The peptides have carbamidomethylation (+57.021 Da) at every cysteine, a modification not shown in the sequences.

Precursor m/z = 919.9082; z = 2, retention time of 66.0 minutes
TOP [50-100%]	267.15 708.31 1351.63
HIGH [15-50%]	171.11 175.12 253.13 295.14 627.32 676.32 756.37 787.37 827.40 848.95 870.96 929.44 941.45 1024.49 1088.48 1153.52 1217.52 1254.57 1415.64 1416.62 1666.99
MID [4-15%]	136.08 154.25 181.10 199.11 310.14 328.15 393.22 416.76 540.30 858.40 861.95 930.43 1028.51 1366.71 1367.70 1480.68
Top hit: FFEPTEM(+15.99)NAESFFAR (prob. 99%)
Molecular formula: C84H115N19O26S
Calculated mass: 1837.7981 Da
Cleavages seen: 11 of 14
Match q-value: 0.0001
Measured neutral mass: 1837.802 Da
Residues the ladder does not order: P4-T5, F13-A14
Fragment matches:
175.12: y1+ +R
393.22: y3+ +FA
540.30: y4+ +F
627.32: y5+ +S
756.37: y6+ +E
827.40: y7+ +A
941.45: y8+ +N
1088.48: y9+ +M(+15.99)
1217.52: y10+ +E
708.31: y12++ +PT
295.14: b2+ +FF
1024.49: y9-CH4SO+
1153.52: y10-CH4SO+
1254.57: y11-CH4SO+
1351.63: y12-CH4SO+
676.32: y12-CH4SO++
1480.68: y13-CH4SO+
267.15: a2+
171.11: internal-PT-CO
181.10: internal-PT-H2O
199.11: internal-PT
310.14: internal-EPT-H2O
328.15: internal-EPT

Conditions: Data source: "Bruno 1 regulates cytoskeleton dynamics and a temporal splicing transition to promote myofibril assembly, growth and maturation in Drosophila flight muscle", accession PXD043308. Taxon: Drosophila melanogaster. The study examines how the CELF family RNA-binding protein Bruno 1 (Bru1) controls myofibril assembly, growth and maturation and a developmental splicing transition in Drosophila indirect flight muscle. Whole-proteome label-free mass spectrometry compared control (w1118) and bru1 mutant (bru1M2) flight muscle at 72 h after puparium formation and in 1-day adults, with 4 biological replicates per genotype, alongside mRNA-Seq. The sample: material: flight muscle. The digesting enzyme was trypsin. Instrument: Q Exactive HF; fragmentation: HCD.